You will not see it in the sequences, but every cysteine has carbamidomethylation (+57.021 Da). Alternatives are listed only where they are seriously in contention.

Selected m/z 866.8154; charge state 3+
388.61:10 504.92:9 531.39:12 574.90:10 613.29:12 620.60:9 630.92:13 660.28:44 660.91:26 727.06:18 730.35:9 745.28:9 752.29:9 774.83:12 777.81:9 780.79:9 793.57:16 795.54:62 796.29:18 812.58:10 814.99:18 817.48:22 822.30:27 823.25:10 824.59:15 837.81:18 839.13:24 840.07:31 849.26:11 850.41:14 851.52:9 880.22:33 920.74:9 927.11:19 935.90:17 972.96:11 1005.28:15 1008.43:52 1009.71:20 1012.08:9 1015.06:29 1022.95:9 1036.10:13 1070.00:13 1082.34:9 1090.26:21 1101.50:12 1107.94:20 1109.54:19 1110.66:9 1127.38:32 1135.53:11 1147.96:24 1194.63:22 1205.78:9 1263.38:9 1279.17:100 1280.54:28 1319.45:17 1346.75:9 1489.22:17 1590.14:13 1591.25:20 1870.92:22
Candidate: IYGYDNLPETLPITPALPTALTPK
Estimated confidence: probable, 90%
Precursor error: +9.7 ppm; Bond coverage: 7 of 23; Precursor neutral mass: 2597.424 Da
Fragment assignments: 1279.17 = b11, 795.54 = b14(2+), 1008.43 = y10, 660.28 = y13(2+), 880.22 = y17(2+) or b16(2+), 1127.38 = b21(2+), 840.07 = y8, 839.13 = b7, 1109.54 = y11, 727.06 = y7, 1319.45 = y13, 745.28 = b13(2+), 504.92 = y10(2+), 1110.66 = y11+i

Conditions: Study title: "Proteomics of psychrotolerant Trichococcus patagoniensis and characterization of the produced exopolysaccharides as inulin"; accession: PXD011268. The sample was taken from Trichococcus patagoniensis. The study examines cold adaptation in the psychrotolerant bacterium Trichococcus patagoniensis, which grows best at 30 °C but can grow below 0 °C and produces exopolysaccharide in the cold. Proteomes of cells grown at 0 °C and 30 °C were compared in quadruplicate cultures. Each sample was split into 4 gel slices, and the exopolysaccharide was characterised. Conditions of this sample: strain: DSM 18806T; material: cells; treatment: growth at 0 °C; extract: French press lysate, in-gel tryptic digest; fraction: gel slice b. The proteins were cleaved with trypsin. Spectra were acquired by CID fragmentation; the instrument was LTQ Orbitrap. The fragment scans are low resolution (about ±0.5 m/z).